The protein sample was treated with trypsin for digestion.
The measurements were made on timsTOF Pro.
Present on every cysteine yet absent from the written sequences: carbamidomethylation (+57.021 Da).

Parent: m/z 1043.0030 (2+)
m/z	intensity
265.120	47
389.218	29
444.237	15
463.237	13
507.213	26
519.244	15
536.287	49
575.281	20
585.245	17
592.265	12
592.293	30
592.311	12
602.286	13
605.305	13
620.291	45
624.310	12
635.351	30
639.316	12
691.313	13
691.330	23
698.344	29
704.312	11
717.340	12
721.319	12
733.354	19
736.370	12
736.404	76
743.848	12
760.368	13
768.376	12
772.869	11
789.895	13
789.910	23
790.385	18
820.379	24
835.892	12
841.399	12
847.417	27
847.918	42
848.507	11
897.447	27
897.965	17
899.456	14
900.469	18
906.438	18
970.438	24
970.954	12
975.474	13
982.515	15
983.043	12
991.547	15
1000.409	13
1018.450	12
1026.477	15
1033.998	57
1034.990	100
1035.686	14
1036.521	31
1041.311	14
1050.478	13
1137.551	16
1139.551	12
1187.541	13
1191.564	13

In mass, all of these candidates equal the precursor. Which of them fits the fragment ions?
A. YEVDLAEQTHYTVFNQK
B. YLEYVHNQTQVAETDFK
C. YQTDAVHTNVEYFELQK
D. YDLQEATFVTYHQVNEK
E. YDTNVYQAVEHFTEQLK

YEVDLAEQTHYTVFNQK, listed as A. Ion matches (b and y): 14 for A, 0 for B, 1 for C, 1 for D and 0 for E.

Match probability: 99%
Peak annotations:
265.120	a2
389.218	y3
507.213	b4
536.287	y4
602.286	b5-H2O
620.291	b5
624.310	y10-H2O^2
635.351	y5
691.330	b6
733.354	y12^2
736.404	y6
789.895	y13^2
820.379	b7
847.417	y14^2
847.918	y14^2 isotope
899.456	y7
1033.998	parent-H2O^2
1036.521	y8
1137.551	y9